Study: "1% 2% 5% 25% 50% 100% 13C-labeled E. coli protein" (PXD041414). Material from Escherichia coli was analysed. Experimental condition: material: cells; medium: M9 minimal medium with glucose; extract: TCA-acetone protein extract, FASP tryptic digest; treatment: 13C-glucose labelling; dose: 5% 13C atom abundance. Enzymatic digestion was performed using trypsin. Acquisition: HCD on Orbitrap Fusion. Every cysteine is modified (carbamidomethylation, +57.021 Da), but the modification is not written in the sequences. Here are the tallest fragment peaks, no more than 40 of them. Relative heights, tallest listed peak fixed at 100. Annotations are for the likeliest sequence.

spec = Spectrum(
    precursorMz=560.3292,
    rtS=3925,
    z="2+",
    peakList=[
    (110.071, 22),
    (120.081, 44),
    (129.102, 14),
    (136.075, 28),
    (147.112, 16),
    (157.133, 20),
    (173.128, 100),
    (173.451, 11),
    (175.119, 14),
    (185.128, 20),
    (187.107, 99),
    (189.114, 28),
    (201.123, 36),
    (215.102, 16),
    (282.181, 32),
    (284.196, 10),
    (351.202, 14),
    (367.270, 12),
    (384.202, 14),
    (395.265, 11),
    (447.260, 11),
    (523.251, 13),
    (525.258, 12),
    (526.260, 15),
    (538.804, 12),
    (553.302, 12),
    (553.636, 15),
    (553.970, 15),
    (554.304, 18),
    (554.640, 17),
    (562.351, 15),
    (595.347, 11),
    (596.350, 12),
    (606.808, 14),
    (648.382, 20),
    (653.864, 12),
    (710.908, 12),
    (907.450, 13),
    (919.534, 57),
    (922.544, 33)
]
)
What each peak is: 120.081 is immonium F; 173.128 is a2; 175.119 is y1; 201.123 is b2; 284.196 is internal AIV; 648.382 is y5; 919.534 is y8
Leading candidate: TVSAIVNIFR
Estimated probability: 0.90
PTMs: none; Calculated monoisotopic mass: 1118.6448 Da; Bond coverage: 3 of 9; Source protein: D-methionine transport system permease protein MetI (metI, Q8X800); Location: 55-64; Residues whose order the peaks leave open: T1-V2, S3-I5, V6-F9